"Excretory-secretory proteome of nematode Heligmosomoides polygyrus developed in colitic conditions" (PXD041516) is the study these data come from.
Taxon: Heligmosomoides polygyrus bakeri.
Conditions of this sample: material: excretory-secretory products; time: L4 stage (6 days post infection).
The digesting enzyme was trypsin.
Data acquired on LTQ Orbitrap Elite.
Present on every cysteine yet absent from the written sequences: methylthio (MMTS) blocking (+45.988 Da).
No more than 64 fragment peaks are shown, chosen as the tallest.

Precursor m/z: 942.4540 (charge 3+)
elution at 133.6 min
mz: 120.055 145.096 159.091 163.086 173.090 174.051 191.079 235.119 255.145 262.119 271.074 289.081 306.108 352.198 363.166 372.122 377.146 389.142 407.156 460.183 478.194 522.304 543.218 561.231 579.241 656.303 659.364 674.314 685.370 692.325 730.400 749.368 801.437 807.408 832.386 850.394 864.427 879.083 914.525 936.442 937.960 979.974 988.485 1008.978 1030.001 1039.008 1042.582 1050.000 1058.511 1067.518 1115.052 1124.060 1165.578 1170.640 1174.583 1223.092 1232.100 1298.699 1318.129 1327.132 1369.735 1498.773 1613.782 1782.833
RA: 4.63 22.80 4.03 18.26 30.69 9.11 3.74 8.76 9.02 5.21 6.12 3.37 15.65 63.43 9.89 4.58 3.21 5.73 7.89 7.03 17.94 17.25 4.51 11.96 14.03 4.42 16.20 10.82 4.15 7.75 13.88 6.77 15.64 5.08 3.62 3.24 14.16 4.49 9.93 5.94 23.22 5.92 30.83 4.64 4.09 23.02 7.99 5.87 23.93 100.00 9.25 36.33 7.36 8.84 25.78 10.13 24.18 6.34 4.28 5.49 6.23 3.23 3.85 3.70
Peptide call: TAW[Trp->Kynurenin]DTLGTTFNDEAQQQLAAHGLPHV, 90%
Mods: oxidation to kynurenine on W3; Elemental formula: C123H185N35O42; Calculated monoisotopic mass: 2824.3416 Da; Precursor error: -0.5 ppm; Explained intensity: 88%; Backbone bonds with an ion: 22 of 25; Observed mass: 2824.340 Da
Identified fragments: 145.096 [a(2)], 159.091 [Imm-W], 173.090 [b(2)], 235.119 [PH internal], 255.145 [y(2)], 262.119 [AW[Trp->Kynurenin] internal], 306.108 [W[Trp->Kynurenin]D internal], 352.198 [y(3)], 363.166 [b(3)], 377.146 [AW[Trp->Kynurenin]D internal], 407.156 [W[Trp->Kynurenin]DT internal], 460.183 [b(4)-H2O], 478.194 [b(4)], 522.304 [y(5)], 561.231 [b(5)-H2O], 579.241 [b(5)], 659.364 [y(6)], 674.314 [b(6)-H2O], 685.370 [y(13)(2+)], 692.325 [b(6)], 730.400 [y(7)], 801.437 [y(8)], 807.408 [y(15)(2+)], 832.386 [b(8)-H2O], 850.394 [b(8)], 864.427 [y(16)(2+)], 914.525 [y(9)], 937.960 [y(17)(2+)], 979.974 [y(18)-NH3(2+)], 988.485 [y(18)(2+)], 1030.001 [y(19)-H2O(2+)], 1039.008 [y(19)(2+)], 1042.582 [y(10)], 1058.511 [y(20)-H2O(2+)], 1067.518 [y(20)(2+)], 1115.052 [y(21)-H2O(2+)], 1124.060 [y(21)(2+)], 1165.578 [y(22)-H2O(2+)], 1170.640 [y(11)], 1174.583 [y(22)(2+)], 1223.092 [y(23)-H2O(2+)], 1232.100 [y(23)(2+)], 1298.699 [y(12)], 1318.129 [y(24)-H2O(2+)], 1327.132 [y(24)(2+)], 1369.735 [y(13)], 1498.773 [y(14)]